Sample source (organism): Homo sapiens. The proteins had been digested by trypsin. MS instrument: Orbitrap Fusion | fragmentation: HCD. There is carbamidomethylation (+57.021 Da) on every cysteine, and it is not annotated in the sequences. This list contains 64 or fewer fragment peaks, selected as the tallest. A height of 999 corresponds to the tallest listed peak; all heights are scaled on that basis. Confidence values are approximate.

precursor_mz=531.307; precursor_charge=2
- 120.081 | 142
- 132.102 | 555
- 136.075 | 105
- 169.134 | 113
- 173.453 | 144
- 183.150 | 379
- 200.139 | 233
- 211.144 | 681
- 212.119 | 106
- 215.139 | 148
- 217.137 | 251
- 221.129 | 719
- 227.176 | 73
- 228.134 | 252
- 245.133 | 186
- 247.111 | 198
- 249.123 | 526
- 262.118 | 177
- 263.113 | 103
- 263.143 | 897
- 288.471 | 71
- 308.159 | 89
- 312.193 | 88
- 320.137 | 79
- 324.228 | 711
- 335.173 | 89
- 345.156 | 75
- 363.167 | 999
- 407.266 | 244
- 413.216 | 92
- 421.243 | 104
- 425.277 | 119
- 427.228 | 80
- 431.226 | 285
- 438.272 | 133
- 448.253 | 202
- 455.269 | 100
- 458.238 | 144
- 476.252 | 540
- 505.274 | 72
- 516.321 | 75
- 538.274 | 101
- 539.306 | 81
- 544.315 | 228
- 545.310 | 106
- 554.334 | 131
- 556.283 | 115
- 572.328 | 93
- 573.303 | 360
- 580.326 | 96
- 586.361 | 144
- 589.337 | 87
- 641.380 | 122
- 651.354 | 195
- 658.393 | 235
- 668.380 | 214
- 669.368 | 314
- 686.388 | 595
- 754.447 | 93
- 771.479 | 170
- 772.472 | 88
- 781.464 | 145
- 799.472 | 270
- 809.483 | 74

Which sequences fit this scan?
1. TFNLPLLML, probability 0.99

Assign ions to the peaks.
b3 = 363.167 | y2 = 263.143 | a2 = 221.129 | int(LPL) = 324.228 | int(LP) = 211.144 | b6 = 686.388 | y1 = 132.102 | b4 = 476.252 | b2 = 249.123 | int(LP-CO) = 183.150 | b5 = 573.303 | b6-NH3 = 669.368 | b7 = 799.472 | int(NL) = 228.134 | a6 = 658.393 | int(NL-CO) = 200.139 | b6-H2O = 668.380 | a4 = 448.253 | y2-H2O = 245.133 | int(FN) = 262.118 | a7 = 771.479 | b7-H2O = 781.464 | y5 = 586.361 | b4-H2O = 458.238 | imm(F) = 120.081 | int(NLPL) = 438.272 | b5-NH3 = 556.283 | a5 = 545.310 | int(PLLM) = 455.269 | a3 = 335.173 | b3-H2O = 345.156 | int(LL) = 227.176

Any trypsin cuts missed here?
It has none.